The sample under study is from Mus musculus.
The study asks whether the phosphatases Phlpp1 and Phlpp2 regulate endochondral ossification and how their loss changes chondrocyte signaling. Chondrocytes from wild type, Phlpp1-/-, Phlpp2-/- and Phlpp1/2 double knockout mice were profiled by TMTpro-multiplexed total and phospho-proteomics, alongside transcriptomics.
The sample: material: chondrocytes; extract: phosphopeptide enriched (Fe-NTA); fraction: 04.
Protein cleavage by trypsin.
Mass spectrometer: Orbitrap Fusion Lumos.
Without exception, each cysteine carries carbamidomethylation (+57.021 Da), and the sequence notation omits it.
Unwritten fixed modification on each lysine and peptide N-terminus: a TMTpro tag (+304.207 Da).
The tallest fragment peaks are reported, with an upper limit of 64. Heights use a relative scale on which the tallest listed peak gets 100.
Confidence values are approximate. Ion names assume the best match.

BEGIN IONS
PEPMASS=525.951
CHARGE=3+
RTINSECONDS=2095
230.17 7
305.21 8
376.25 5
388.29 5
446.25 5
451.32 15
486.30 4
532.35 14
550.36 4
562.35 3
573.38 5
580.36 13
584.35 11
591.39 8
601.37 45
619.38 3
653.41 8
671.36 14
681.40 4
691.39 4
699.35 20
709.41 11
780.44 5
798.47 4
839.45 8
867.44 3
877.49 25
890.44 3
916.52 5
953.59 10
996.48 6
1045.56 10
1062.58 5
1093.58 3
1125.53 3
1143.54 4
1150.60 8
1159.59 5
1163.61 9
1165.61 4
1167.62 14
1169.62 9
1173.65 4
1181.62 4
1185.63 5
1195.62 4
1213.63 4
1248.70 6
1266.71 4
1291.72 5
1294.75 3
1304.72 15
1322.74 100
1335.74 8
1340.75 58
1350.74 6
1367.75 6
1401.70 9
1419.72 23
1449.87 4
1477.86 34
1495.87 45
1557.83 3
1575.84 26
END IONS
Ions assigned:
451.32 y(1)
580.36 y(2)
709.41 y(3)
780.44 y(4)
877.49 y(5)
376.25 b(1)
532.35 b(2)
699.35 b(3)
867.44 b(5)
996.48 b(6)
1125.53 b(7)
562.35 y(2)-H2O
691.39 y(3)-H2O
601.37 b(3)-H3PO4
671.36 a(3)
839.45 a(5)
1575.84 prec
305.21 intact tag
Rank 1: ARS(ph)PAEEK [near certain, 99%]
Modified residues: phosphorylation on S3; Calculated mass: 1574.8315 Da; Matched intensity: 31%; Bond coverage: 7 of 7; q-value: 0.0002; Measured neutral mass: 1574.831 Da